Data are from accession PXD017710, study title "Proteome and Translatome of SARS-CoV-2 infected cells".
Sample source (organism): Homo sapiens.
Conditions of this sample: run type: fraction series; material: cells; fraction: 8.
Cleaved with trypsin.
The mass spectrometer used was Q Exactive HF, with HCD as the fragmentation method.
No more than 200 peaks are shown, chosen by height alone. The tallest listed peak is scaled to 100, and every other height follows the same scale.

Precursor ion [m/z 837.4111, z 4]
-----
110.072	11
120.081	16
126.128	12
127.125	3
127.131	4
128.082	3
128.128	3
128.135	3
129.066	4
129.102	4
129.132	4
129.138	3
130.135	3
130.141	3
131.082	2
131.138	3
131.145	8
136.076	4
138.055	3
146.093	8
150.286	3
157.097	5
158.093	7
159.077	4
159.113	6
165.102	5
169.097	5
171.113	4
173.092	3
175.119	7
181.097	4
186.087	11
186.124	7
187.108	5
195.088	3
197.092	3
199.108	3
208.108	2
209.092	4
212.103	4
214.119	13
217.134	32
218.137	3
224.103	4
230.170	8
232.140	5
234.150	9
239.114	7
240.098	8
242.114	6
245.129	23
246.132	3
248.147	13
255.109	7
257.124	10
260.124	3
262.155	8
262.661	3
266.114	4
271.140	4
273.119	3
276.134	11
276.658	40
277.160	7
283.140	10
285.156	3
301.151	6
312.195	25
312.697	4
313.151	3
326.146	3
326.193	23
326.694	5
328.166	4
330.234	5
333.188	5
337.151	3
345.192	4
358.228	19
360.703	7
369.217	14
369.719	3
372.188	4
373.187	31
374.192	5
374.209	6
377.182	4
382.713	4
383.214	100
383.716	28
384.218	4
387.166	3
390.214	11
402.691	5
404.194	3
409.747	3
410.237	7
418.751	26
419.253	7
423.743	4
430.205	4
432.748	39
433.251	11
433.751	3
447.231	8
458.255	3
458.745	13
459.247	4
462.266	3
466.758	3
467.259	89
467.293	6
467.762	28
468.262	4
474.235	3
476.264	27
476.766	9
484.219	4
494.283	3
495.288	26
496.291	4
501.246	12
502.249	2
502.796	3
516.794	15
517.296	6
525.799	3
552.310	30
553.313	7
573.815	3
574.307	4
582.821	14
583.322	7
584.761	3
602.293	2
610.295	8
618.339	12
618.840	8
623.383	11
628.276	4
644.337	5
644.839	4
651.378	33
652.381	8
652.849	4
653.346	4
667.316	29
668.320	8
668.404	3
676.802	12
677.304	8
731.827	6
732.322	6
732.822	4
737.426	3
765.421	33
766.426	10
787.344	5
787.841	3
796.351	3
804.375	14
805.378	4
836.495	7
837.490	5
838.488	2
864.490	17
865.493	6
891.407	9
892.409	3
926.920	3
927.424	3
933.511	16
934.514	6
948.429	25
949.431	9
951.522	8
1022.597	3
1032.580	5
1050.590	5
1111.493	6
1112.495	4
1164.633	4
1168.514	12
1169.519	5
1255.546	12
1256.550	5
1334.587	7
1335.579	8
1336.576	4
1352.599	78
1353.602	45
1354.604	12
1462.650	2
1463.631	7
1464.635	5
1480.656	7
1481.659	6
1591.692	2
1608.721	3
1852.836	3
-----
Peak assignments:
- imm. H, 110.072
- imm. F, 120.081
- reporter ion, 126.128
- reporter ion, 127.125
- reporter ion, 127.131
- reporter ion, 128.128
- reporter ion, 128.135
- internal GV-28, 129.102
- reporter ion, 129.132
- reporter ion, 129.138
- reporter ion, 130.135
- reporter ion, 130.141
- internal AS-28, 131.082
- reporter ion, 131.138
- reporter ion, 131.145
- imm. Y, 136.076
- internal GV, 157.097
- y1-17, 158.093
- internal AS, 159.077
- internal VS-28, 159.113
- internal VS-18, 169.097
- internal TP-28, 171.113
- internal AT, 173.092
- y1, 175.119
- internal TP-18, 181.097
- internal NA, 186.087
- internal VN-28, 186.124
- internal VS, 187.108
- internal HG, 195.088
- internal TP, 199.108
- internal VN, 214.119
- internal PF-28, 217.134
- internal PF-28 13C, 218.137
- internal PSG-18, 224.103
- cleaved tag, 230.170
- y2, 232.140
- internal PSG, 242.114
- internal PF, 245.129
- internal PF 13C, 246.132
- b2(2+), 248.147
- internal NAS-18, 255.109
- internal QQ, 257.124
- internal SAT, 260.124
- internal GVN, 271.140
- internal NAS, 273.119
- internal FQ, 276.134
- b3(2+), 276.658
- b3(2+) 13C, 277.160
- internal NVS-18, 283.140
- internal VNA, 285.156
- internal NVS, 301.151
- internal QPS, 313.151
- b4(2+), 326.193
- b4(2+) 13C, 326.694
- a1, 330.234
- y3, 333.188
- b1, 358.228
- internal SVNA, 372.188
- internal PFQ, 373.187
- internal PFQ 13C, 374.192
- b5-18(2+), 374.209
- b5(2+), 383.214
- b5(2+) 13C, 383.716
- b5(2+) 13C2, 384.218
- y7(2+), 402.691
- internal FQQ, 404.194
- b6-18(2+), 423.743
- y4-17, 430.205
- b6(2+), 432.748
- b6(2+) 13C, 433.251
- b6(2+) 13C2, 433.751
- y4, 447.231
- b7-18(2+), 467.259
- a2, 467.293
- b7-18(2+) 13C, 467.762
- b7-18(2+) 13C2, 468.262
- internal TPFQ, 474.235
- b7(2+), 476.264
- b7(2+) 13C, 476.766
- b2, 495.288
- b2 13C, 496.291
- internal PFQQ, 501.246
- internal PFQQ 13C, 502.249
- b8-18(2+), 516.794
- b8-18(2+) 13C, 517.296
- b8(2+), 525.799
- b3, 552.310
- b3 13C, 553.313
- b9-18(2+), 573.815
- b9-17(2+), 574.307
- b9(2+), 582.821
- b9(2+) 13C, 583.322
- y11(2+), 584.761
- y5, 610.295
- b10(2+), 618.339
- b10(2+) 13C, 618.840
- a4, 623.383
- y12(2+), 628.276
- b4, 651.378
- b4 13C, 652.381
- b11-18(2+), 652.849
- b11-18(2+) 13C, 653.346
- y6, 667.316
- y6 13C, 668.320
- y13(2+), 676.802
- y13(2+) 13C, 677.304
- y14-18(2+), 731.827
- y14-18(2+) 13C, 732.322
- y14-18(2+) 13C2, 732.822
- a5, 737.426
- b5, 765.421
- b5 13C, 766.426
- y7-17, 787.344
- y15-17(2+), 796.351
- y7, 804.375
- y7 13C, 805.378
- a6, 836.495
- b6, 864.490
- b6 13C, 865.493
- y8, 891.407
- y8 13C, 892.409
- y17(2+), 926.920
- y17(2+) 13C, 927.424
- b7-18, 933.511
- b7-18 13C, 934.514
- y9, 948.429
- y9 13C, 949.431
- b7, 951.522
- a8, 1022.597
- b8-18, 1032.580
- b8, 1050.590
- y10, 1111.493
- y10 13C, 1112.495
- b9, 1164.633
- y11, 1168.514
- y11 13C, 1169.519
- y12, 1255.546
- y12 13C, 1256.550
- y13-18, 1334.587
- y13-17, 1335.579
- y13-17 13C, 1336.576
- y13, 1352.599
- y13 13C, 1353.602
- y13 13C2, 1354.604
- y14-18, 1462.650
- y14-17, 1463.631
- y14-17 13C, 1464.635
- y14, 1480.656
- y14 13C, 1481.659
- y15-17, 1591.692
- y15, 1608.721
- y17, 1852.836
Candidates:
  [TMT6plex]-QHGVNVSVNASATPFQQPSGYGSHGYNTGR (near certain)
Modifications: a TMT 6/10/11-plex tag on the N-terminus; Elemental formula: C141[13C]4H217N44[15N]O47; Theoretical neutral mass: 3345.6078 Da; Mass error: +2.2 ppm; Intensity explained: 85%; Cleavages seen: 26 of 29; From protein: Isoform 2 of Ubiquitin-associated protein 2-like (UBAP2L, Q14157-1); Residues the ladder does not order: S11-T13, P14-F15